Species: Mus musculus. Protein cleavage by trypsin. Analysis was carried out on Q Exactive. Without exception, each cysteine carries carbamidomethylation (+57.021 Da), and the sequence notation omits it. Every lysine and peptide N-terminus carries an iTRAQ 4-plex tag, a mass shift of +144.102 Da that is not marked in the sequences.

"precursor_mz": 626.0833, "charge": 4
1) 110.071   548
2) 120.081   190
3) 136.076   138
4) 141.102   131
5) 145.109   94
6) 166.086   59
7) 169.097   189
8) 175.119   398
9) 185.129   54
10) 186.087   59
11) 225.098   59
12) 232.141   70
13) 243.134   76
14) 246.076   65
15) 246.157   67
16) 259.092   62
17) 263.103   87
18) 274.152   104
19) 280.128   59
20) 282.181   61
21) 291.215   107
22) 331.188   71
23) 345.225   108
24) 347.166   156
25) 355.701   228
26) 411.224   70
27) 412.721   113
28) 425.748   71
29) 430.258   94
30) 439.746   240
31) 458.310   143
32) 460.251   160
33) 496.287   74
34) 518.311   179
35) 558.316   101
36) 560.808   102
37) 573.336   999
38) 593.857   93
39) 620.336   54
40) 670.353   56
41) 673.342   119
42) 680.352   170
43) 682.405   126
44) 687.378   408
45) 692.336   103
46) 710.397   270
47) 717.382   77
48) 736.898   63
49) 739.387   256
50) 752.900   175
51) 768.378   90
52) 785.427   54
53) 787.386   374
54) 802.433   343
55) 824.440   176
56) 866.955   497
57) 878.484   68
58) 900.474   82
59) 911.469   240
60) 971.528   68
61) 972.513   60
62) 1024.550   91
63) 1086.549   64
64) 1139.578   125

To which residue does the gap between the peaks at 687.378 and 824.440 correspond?
Spacing 137.062 -> histidine (H), residue mass 137.059.

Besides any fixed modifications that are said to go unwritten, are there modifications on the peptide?
No, nothing to report.

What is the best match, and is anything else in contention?
1. SLLDHPALEELDLSHNLIGDR [firm, 99%]

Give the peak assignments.
y(1)+ +R	175.119
y(3)+ +GD	347.166
y(4)+ +I	460.251
y(6)+ +NL	687.378
y(7)+ +H	824.440
y(7)++	412.721
y(8)+ +S	911.469
y(9)+ +L	1024.550
y(10)+ +D	1139.578
b(1)+ +S	232.141
b(2)+ +L	345.225
b(3)+ +L	458.310
b(4)+ +D	573.336
b(5)+ +H	710.397
b(5)++	355.701
b(7)+ +PA	878.484
b(7)++	439.746
b(8)++ +L	496.287
b(9)++ +E	560.808
b(12)++ +ELD	739.387
y(6)-NH3+	670.353
PA-CO internal	141.102
PA internal	169.097
AL internal	185.129
SH internal	225.098
LE internal	243.134
EE internal	259.092
PAL internal	282.181
PALE internal	411.224
immonium H	110.071
whole tag	145.109

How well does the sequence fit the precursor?
The theoretical m/z is 626.0834, which gives an error of -0.1 ppm.